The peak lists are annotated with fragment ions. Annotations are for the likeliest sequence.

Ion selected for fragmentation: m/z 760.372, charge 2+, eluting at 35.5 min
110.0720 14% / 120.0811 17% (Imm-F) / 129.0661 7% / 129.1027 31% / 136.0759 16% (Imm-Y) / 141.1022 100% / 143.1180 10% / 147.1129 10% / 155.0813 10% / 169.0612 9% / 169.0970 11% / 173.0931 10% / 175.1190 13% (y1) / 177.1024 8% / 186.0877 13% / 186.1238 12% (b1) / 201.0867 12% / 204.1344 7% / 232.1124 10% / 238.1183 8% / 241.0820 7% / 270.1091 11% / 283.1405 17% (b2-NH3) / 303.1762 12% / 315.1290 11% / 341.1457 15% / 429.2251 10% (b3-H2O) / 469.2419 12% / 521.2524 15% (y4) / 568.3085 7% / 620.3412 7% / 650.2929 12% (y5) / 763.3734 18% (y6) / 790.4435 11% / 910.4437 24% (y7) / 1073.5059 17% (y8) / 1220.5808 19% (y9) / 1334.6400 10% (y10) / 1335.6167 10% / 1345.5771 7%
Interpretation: (+57.02)-KNFYFLEMNTR
Reliability: favoured
Competing matches: K(+57.02)NFYFLEMNTR [outside chance]
These differ only in where the modification sits.
From protein: Propionyl-CoA carboxylase alpha chain, mitochondrial (PCCA, P05165)
Residues: 343-353

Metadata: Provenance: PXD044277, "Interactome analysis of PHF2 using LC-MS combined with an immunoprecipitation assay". Organism of origin: Homo sapiens. Recorded for this sample: strain: HepG2; material: cells; genotype: overexpression of Flag/SBP-tagged PHF2; extract: streptavidin affinity pull-down; treatment: bait: Flag/SBP-PHF2. Enzymatic digestion was performed using trypsin. The spectra come from Q Exactive, and fragmentation was by HCD.